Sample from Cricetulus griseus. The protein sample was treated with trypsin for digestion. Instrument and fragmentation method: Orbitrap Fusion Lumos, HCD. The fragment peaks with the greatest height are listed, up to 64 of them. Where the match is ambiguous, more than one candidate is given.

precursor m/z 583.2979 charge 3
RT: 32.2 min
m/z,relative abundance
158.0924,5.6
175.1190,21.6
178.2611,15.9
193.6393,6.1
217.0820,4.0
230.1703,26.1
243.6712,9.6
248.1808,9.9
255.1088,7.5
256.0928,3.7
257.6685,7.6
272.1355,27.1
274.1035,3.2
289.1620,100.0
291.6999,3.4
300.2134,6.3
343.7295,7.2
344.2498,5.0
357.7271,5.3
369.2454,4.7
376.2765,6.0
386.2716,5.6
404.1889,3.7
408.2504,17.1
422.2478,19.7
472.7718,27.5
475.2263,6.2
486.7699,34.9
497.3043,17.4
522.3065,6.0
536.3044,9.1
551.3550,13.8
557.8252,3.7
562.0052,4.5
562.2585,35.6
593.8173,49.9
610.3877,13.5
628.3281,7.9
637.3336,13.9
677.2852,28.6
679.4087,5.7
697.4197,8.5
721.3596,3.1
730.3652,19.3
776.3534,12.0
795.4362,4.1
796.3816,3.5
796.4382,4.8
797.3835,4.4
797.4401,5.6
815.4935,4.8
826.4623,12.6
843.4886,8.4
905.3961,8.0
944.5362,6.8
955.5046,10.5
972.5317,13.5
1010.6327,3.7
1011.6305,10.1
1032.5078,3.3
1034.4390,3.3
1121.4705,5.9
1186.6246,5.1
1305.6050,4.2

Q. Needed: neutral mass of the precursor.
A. Mass (neutral) 1746.872 Da, computed as (m/z − 1.00728) × 3.

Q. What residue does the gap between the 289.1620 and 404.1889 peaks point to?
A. Difference 115.0269, in line with aspartate (D) (residue mass 115.0269).

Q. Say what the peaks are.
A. 158.0924 -> y1-NH3+, 175.1190 -> y1+, 193.6393 -> b1++, 217.0820 -> SE internal, 230.1703 -> whole tag, 256.0928 -> DSA-H2O internal, 257.6685 -> b2++, 272.1355 -> y2-NH3+, 274.1035 -> DSA internal, 289.1620 -> y2+, 357.7271 -> b4++, 386.2716 -> b1+, 404.1889 -> y3+, 422.2478 -> b5++, 475.2263 -> y4+, 486.7699 -> b6++, 497.3043 -> b2-NH3+, 536.3044 -> b7++, 562.2585 -> y5+, 593.8173 -> b8++, 610.3877 -> b3-NH3+, 628.3281 -> b9-H2O++, 637.3336 -> b9++, 677.2852 -> y6+, 697.4197 -> b4-NH3+, 721.3596 -> b11-H2O++, 730.3652 -> b11++, 776.3534 -> y7+, 815.4935 -> a5+, 826.4623 -> b5-NH3+, 843.4886 -> b5+, 905.3961 -> y8+, 944.5362 -> a6+, 955.5046 -> b6-NH3+, 972.5317 -> b6+, 1034.4390 -> y9+, 1121.4705 -> y10+, 1186.6246 -> b8+

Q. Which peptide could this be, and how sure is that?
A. [TMT6plex]-RQISEEVDSADNR
Confidence in the match: confident, 99%

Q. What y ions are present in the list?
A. y1, y2, y3, y4, y5, y6, y7, y8, y9 and y10.

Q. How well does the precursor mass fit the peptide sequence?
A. The error is +1.1 ppm relative to the theoretical m/z of 583.2973.

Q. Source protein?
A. HECT-type E3 ubiquitin transferase (I79_000157, G3GRK8), residues 535 to 547 (shared; other genes: 2).

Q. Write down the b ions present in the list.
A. b1, b2, b4, b5, b6, b7, b8, b9 and b11.